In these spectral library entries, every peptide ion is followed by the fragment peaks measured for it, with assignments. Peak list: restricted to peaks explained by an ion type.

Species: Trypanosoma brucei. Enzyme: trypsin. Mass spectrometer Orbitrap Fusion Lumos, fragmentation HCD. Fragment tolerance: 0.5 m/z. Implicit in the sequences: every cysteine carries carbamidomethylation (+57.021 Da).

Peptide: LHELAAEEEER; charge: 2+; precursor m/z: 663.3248
175.15	30	y1
223.19	31	a2
251.19	82	b2
304.21	14	y2
362.22	13	b3-H2O
380.20	53	b3
381.19	10	b3 M+1
493.33	12	b4
562.29	10	y4
564.36	10	b5
607.04	55	y10^2+
691.37	10	y5
762.37	24	y6
833.44	43	y7
834.43	17	y7 M+1
946.55	58	y8
947.50	24	y8 M+1
1075.60	100	y9
1076.56	59	y9 M+1
Estimated confidence: high

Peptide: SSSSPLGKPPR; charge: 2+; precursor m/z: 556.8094
147.09	18	a2
157.12	12	b2-H2O or y1-H2O
175.06	42	b2 or y1
244.15	22	b3-H2O
272.17	9	y2
331.16	16	b4-H2O
352.16	8	y3-NH3
369.29	69	y3
370.23	12	y3 M+1
382.82	100	y7^2+
426.48	30	y8^2+
428.23	10	b5-H2O
446.20	8	b5
469.94	19	y9^2+ or b10^2+
497.31	10	y4
513.51	15	y10^2+
554.35	40	y5
667.46	20	y6
764.52	82	y7
765.53	35	y7 M+1
851.59	12	y8
938.59	15	y9
Estimated confidence: high

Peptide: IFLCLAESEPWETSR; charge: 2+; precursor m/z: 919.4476
175.18	6	y1
233.20	39	a2
261.16	63	b2
262.18	11	y2
345.19	15	y3-H2O
363.26	15	y3
374.27	20	b3
474.29	7	y4-H2O
492.23	10	y4
506.32	9	a4
534.35	18	b4
619.40	6	a5
690.40	7	a6
718.56	5	b6
758.39	8	y6-NH3
759.40	4	y6-NH3 M+1
775.44	76	y6
776.42	21	y6 M+1
886.42	5	y7-H2O
904.53	22	y7
905.58	7	y7 M+1
991.55	60	y8
992.52	22	y8 M+1
1102.53	12	y9-H2O
1120.55	61	y9
1121.55	27	y9 M+1
1173.62	5	y10-H2O
1191.61	100	y10
1192.59	48	y10 M+1
1304.69	55	y11
1305.66	30	y11 M+1
1464.71	47	y12
1465.69	28	y12 M+1
1577.76	21	y13
1578.79	15	y13 M+1
Estimated confidence: high